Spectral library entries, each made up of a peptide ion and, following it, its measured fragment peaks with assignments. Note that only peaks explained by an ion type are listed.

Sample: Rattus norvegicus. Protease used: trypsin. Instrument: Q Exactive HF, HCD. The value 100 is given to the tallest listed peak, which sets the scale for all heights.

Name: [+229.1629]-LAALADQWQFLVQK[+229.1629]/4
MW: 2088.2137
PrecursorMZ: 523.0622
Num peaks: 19
101.071 20 imm. Q
120.081 83 imm. F
159.092 55 imm. W
187.072 13 internal AD
230.170 22 intact tag
244.093 11 internal DQ
315.146 19 internal QW
376.276 66 y1
414.294 15 b2
485.330 87 b3
487.310 25 y2-NH3
504.335 100 y2
598.414 60 b4
603.404 45 y3
669.455 28 b5
716.489 18 y4
784.471 24 b6
863.557 12 y5
912.529 34 b7
Chance of being right: 99%